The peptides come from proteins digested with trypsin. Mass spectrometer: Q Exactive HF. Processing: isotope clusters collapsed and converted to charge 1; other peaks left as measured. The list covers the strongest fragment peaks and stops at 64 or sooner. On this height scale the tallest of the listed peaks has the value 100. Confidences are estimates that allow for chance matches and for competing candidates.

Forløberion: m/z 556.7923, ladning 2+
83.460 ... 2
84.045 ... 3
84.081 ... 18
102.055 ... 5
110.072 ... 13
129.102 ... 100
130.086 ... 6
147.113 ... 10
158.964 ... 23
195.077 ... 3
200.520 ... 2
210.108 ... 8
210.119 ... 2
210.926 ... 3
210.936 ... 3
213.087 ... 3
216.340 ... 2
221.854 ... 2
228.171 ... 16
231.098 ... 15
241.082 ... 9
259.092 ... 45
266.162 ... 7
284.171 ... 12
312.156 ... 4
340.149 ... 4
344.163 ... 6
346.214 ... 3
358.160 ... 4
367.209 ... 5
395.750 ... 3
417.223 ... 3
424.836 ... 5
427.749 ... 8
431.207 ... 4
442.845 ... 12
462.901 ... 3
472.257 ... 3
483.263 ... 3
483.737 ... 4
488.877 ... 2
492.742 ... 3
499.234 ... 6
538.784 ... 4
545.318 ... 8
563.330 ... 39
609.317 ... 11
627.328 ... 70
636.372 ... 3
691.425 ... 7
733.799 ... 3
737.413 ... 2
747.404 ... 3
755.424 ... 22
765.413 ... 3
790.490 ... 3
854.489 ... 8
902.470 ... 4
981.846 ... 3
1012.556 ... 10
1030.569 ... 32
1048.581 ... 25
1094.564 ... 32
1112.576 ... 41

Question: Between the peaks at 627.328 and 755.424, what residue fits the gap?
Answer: Difference 128.096, in line with lysine (K) (residue mass 128.095).

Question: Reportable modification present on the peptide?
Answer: Yes, modified as follows: oxidation on M7.

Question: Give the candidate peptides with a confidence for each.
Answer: EEVKPVM(ox)HK
Certainty: near certain
Competing matches: n/a

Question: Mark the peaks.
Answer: 147.113 is y1, 284.171 is y2, 431.207 is y3, 627.328 is y5, 755.424 is y6, 854.489 is y7, 427.749 is y7^2, 259.092 is b2, 358.160 is b3, 483.737 is b8^2, 129.102 is y1-H2O, 130.086 is y1-NH3, 266.162 is y2-H2O, 367.209 is y3-CH4SO, 563.330 is y5-CH4SO, 691.425 is y6-CH4SO, 790.490 is y7-CH4SO, 395.750 is y7-CH4SO^2, 483.263 is y8-H2O^2, 241.082 is b2-H2O, 340.149 is b3-H2O, 765.413 is b7-CH4SO, 902.470 is b8-CH4SO, 102.055 is a1, 231.098 is a2, 1112.576 is parent, 344.163 is internal PVM(ox), 472.257 is internal KPVM(ox), 84.045 is E-H2O immonium, 84.081 is K-NH3 immonium, 110.072 is H immonium

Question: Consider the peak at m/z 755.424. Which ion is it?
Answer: The ion observed at m/z 755.424 is y6. It represents the last 6 residues (KPVMHK), charge 1+.

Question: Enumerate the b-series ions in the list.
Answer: b2, b3 and b8.

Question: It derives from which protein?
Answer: Hsp20/alpha crystallin family protein (NCAV_1122, A0A2K5ARS2), residues 69 to 77.